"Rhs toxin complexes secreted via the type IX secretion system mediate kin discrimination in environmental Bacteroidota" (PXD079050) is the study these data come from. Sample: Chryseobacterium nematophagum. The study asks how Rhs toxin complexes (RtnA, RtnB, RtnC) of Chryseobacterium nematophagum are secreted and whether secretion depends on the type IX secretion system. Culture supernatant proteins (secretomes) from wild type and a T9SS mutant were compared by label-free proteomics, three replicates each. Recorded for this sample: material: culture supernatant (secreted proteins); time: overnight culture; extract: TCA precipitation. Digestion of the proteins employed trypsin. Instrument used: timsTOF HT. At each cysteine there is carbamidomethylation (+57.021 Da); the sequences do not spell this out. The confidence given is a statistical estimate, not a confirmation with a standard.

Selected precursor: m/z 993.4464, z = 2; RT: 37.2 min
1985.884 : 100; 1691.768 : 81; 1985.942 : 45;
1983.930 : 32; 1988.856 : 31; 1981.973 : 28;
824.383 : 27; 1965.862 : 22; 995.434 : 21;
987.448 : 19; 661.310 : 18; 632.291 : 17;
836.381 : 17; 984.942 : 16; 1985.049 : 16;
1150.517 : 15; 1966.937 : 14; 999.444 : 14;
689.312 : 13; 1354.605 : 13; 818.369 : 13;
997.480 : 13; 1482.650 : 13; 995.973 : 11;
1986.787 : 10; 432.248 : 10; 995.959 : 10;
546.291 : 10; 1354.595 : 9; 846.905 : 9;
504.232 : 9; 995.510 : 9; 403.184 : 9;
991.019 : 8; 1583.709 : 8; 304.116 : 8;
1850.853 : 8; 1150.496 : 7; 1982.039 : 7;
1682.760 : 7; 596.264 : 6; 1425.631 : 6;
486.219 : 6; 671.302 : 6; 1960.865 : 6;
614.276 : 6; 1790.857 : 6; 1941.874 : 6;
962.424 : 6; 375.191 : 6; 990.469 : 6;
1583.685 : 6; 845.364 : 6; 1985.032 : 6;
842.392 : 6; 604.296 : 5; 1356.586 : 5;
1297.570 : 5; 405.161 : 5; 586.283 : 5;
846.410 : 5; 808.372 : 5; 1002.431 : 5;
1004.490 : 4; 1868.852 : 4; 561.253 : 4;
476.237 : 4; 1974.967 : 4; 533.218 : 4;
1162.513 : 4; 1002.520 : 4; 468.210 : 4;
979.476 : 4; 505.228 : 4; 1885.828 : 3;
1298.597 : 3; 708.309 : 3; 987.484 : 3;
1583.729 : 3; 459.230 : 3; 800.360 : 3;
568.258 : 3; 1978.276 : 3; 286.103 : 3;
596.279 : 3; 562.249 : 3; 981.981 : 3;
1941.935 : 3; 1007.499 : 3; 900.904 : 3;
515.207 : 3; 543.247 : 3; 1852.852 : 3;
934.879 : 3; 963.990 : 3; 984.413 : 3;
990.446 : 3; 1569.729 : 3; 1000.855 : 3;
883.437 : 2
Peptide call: TSDVTGAGFYYYDNPTSK
How sure: secure, 99%
Modifications: none
Calculated monoisotopic mass: 1984.8691 Da
Explained intensity: 40%
Cleavages seen: 12 of 17
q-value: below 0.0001
Measured neutral mass: 1984.878 Da
Peaks accounted for: [(286.103, "b3-H2O"), (304.116, "b3"), (375.191, "a4"), (403.184, "b4"), (432.248, "y4"), (476.237, "a5"), (486.219, "b5-H2O"), (504.232, "b5"), (543.247, "b6-H2O"), (546.291, "y5"), (561.253, "b6"), (604.296, "a7"), (614.276, "b7-H2O"), (632.291, "b7"), (661.310, "y6"), (671.302, "b8-H2O"), (689.312, "b8"), (818.369, "b9-H2O"), (824.383, "y7"), (836.381, "b9"), (984.942, "precursor-NH3^2"), (987.448, "y8"), (999.444, "b10"), (1150.496, "y9"), (1162.513, "b11"), (1297.570, "y10"), (1354.595, "y11"), (1425.631, "y12"), (1482.650, "y13"), (1583.709, "y14"), (1682.760, "y15"), (1985.884, "precursor")]